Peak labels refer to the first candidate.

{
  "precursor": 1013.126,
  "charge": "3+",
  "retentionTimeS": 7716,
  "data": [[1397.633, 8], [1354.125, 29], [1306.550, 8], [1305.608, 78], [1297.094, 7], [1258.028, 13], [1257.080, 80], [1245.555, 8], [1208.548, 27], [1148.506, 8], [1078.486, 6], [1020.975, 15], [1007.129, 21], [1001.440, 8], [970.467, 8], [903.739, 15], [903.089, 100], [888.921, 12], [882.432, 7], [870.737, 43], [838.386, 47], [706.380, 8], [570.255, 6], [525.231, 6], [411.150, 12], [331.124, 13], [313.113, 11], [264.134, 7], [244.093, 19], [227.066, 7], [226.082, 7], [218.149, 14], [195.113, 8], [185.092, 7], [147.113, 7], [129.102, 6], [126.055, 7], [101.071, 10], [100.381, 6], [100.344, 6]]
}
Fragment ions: [(147.113, "y1"), (218.149, "y2"), (706.380, "y6"), (888.921, "y16^2"), (1020.975, "y18^2"), (1078.486, "y19^2"), (1208.548, "y21^2"), (1257.080, "y22^2"), (1305.608, "y23^2"), (1354.125, "y24^2"), (903.089, "y24^3"), (1397.633, "y25^2"), (244.093, "b2"), (331.124, "b3"), (525.231, "b5"), (129.102, "y1-18"), (1297.094, "y23-17^2"), (226.082, "b2-18"), (227.066, "b2-17"), (313.113, "b3-18"), (411.150, "b4-17"), (101.071, "a1"), (1007.129, "p-18^3"), (185.092, "internal SP"), (195.113, "internal PP"), (570.255, "internal PPPYD")]
Putative peptide: QDSPPPPYDTYPRPPSMSC[+57.0215]ASPYVEAK
Confidence in the match: 0.90
PTMs: carbamidomethylation on C19
Elemental formula: C134H197N33O44S2
Intensity explained: 73%
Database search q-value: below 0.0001
Source protein: Connector enhancer of kinase suppressor of ras 2 (CNKSR2, Q8WXI2)
Position in protein: 700-726
Measured neutral mass: 3036.356 Da

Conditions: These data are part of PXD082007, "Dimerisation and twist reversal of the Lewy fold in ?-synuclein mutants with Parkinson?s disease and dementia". The origin of the sample is Homo sapiens. Digested with trypsin. Which fragmentation method? HCD.